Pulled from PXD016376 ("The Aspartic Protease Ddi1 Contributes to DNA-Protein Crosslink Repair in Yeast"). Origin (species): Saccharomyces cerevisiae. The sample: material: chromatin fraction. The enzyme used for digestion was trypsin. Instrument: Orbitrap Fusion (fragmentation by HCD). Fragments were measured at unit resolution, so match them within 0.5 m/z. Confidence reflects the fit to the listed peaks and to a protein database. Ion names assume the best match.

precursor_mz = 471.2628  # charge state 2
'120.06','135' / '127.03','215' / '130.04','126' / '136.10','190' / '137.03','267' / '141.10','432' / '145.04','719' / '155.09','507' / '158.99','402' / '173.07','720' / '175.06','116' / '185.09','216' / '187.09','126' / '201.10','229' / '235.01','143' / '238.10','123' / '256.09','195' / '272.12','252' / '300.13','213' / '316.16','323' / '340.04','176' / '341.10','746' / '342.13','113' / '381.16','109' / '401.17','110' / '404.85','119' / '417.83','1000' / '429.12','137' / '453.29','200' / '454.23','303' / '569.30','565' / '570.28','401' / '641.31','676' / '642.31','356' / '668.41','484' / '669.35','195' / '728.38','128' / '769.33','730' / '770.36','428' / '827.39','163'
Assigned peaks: 155.09 [y1] | 341.10 [y2] | 454.23 [y3] | 569.30 [y4] | 668.41 [y5] | 769.33 [y6] | 173.07 [b2] | 137.03 [y1-18] | 256.09 [b3-18] | 145.04 [a2] | 158.99 [Imm-W] | 669.35 [y5 isotope] | 770.36 [y6 isotope]
Top hit: ATTVDIWK[Label:13C(6)15N(2)]
Estimated confidence: 0.99
PTMs: a heavy SILAC label on K8 | Molecular formula: C37[13C]6H68N8[15N]2O13 | Calculated monoisotopic mass: 940.5109 Da | Mass error: +0.1 ppm | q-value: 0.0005 | Protein match: eIF-2-alpha kinase activator GCN1 (GCN1, P33892) | Residues: 1847-1854 | Protein's organism: Saccharomyces cerevisiae | Precursor neutral mass: 940.511 Da | Residues whose order the peaks leave open: A1-T2